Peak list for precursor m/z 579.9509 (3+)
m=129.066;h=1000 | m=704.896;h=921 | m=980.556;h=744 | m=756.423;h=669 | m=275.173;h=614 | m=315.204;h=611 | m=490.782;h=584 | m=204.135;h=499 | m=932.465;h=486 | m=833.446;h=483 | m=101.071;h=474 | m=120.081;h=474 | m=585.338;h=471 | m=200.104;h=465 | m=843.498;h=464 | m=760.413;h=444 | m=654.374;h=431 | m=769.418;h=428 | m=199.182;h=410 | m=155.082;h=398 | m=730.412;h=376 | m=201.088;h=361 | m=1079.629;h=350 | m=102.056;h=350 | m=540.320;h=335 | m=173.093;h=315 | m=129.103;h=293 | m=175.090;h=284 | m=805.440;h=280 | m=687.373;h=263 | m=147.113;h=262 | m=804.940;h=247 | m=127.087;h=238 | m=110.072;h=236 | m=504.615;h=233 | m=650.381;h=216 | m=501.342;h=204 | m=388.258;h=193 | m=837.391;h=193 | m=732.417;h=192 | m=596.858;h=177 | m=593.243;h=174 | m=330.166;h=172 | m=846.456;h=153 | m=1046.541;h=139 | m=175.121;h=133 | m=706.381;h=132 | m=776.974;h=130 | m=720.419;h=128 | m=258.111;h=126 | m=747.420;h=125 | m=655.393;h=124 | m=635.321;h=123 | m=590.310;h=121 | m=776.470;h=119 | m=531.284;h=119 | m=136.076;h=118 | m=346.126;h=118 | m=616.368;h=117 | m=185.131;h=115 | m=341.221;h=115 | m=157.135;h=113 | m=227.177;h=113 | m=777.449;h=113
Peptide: AMENFVAENFGNVPAK
Certainty: 0.90
Calculated monoisotopic mass: 1736.8192 Da | Error: +6.7 ppm | Matched intensity: 17% | Bond coverage: 7 of 15 | Order not fixed by the main ion series: A1-F5, A7-E8, G11-V13, P14-A15
Peak labels:
147.113 → y1+ +K
315.204 → y3+ +PA
585.338 → y6+ +GNV
732.417 → y7+ +F
846.456 → y8+ +N
1046.541 → y10+ +AE
593.243 → b5+
129.103 → y1-H2O+
175.090 → a2+
102.056 → immonium E
120.081 → immonium F
Looks chimeric with: AGAETDIVHINDLIAGK/3 at m/z 579.65, with b2+ 129.066, b3+ 200.104, y2+ 204.135, y3+ 275.173, y4+ 388.258, y5+ 501.342, y6+ 616.368, y7+ 730.412, y8+ 843.498, y9+ 980.556, y10+ 1079.629

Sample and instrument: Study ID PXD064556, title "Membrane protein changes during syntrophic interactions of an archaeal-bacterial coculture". Species listed for the study: Nitratidesulfovibrio vulgaris str. Hildenborough and Methanococcus maripaludis S2. Sample details: material: whole cells; medium: CCMA medium, anaerobic, 37 °C; time: stationary phase. The digest was prepared with trypsin. Instrument: Orbitrap Exploris 480 (fragmentation by HCD).